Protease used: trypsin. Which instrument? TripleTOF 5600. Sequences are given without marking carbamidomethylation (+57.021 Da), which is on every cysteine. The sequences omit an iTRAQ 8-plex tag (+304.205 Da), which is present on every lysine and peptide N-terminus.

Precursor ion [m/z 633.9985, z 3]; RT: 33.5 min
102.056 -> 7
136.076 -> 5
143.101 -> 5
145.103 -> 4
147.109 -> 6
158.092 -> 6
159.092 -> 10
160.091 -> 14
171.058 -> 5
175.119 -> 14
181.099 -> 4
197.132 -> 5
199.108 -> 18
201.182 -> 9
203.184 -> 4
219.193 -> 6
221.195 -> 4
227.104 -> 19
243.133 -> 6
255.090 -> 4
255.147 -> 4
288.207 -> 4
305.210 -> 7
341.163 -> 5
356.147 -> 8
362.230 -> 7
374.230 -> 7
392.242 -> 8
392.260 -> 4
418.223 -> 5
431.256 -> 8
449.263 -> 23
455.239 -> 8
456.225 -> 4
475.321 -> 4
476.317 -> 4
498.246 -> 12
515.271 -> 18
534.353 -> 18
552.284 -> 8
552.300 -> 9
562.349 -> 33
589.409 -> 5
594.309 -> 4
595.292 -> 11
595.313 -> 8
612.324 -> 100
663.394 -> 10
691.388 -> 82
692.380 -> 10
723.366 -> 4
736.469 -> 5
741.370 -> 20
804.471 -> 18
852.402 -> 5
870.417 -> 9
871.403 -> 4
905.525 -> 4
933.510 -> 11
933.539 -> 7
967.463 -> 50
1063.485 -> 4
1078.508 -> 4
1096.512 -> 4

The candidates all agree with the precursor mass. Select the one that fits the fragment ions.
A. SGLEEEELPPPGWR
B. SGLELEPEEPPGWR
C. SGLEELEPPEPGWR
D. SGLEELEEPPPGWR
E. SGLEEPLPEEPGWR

Answer: B
In terms of matched b and y ions, the counts are 9 for A, 14 for B, 10 for C, 10 for D and 8 for E.

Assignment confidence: strong, 90%
Fragment assignments: y1 at 175.119; y3 at 418.223; y4 at 515.271; y5 at 612.324; y6 at 741.370; y7 at 870.417; y8 at 967.463; y9 at 1096.512; b1 at 392.242; b2 at 449.263; b3 at 562.349; b4 at 691.388; b5 at 804.471; b6 at 933.510; y1-NH3 at 158.092; y4-NH3 at 498.246; y5-NH3 at 595.292; y6-H2O at 723.366; y7-H2O at 852.402; y9-H2O at 1078.508; b2-H2O at 431.256; a3 at 534.353; a4 at 663.394; a6 at 905.525; internal-EP-CO at 199.108; internal-EP at 227.104; internal-LE at 243.133; internal-PGW at 341.163; internal-EPE at 356.147; imm(E) at 102.056; imm(W) at 159.092; whole tag at 305.210